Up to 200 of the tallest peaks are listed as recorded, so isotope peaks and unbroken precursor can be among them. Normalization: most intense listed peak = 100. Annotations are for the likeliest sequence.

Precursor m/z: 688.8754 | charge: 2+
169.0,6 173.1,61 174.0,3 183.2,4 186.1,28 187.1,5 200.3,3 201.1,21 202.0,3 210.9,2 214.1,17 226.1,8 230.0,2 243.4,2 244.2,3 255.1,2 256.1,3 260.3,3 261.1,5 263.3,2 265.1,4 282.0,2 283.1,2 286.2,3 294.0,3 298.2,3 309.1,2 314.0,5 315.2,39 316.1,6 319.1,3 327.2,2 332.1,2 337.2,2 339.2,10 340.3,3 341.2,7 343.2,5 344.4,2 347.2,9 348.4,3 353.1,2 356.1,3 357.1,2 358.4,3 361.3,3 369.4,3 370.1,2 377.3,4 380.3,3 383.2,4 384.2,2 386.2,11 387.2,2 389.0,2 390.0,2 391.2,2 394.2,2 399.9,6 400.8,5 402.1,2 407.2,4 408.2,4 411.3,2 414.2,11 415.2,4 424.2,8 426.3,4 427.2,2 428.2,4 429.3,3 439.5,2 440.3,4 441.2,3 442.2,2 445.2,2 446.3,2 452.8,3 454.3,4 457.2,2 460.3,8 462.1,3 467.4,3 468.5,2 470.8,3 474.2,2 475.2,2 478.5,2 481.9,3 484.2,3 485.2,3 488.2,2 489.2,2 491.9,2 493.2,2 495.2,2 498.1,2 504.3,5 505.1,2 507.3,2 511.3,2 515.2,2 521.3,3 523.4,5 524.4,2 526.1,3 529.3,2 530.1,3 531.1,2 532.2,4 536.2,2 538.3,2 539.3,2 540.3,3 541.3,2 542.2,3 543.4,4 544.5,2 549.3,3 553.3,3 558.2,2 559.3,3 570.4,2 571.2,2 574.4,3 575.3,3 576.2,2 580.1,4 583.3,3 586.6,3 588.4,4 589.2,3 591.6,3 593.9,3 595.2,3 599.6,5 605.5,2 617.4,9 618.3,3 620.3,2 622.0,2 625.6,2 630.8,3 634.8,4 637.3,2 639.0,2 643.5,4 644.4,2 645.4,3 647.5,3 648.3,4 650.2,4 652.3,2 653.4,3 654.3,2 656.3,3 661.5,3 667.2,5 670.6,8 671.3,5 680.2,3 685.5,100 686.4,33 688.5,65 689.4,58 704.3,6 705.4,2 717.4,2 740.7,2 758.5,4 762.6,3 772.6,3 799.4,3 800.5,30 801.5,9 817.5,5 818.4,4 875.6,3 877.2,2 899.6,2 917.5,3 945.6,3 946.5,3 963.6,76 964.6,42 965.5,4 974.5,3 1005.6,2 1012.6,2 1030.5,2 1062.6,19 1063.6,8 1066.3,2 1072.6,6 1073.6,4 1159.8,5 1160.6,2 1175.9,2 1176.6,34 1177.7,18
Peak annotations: y2 = 260.3; y3 = 347.2; y4 = 460.3; y5 = 588.4; y6 = 685.5; y7 = 800.5; y8 = 963.6; y9 = 1062.6; y10 = 1176.6; b2 = 201.1; b3 = 315.2; b4 = 414.2; b8 = 917.5; b9 = 1030.5; b3-NH3 = 298.2; b5-H2O = 559.3; a2 = 173.1; a4 = 386.2; a5 = 549.3; b4 isotope = 415.2; y6 isotope = 686.4; y7 isotope = 801.5; y8 isotope = 964.6; y9 isotope = 1063.6; y10 isotope = 1177.7
Leading candidate: SINVYDPQLSLK
Estimated probability: 99%
Mods: none | Chemical formula: C62H101N15O20 | Calculated mass: 1375.7347 Da | Precursor error: +1.1 ppm | Explained intensity: 44% | Bonds covered: 9 of 11 | Residues the ladder does not order: S1-I2, L11-K12

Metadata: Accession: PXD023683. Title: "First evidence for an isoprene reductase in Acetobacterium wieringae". Experimental condition: organism: enrichment culture (Acetobacterium wieringae and Comamonas sp.); material: cells; medium: H2/bicarbonate minimal medium; treatment: isoprene; time: 10 days. The digestion used trypsin. MS2 spectra: HCD, acquired on Orbitrap Fusion Lumos. Low-resolution MS/MS; allow 0.5 m/z on fragment masses.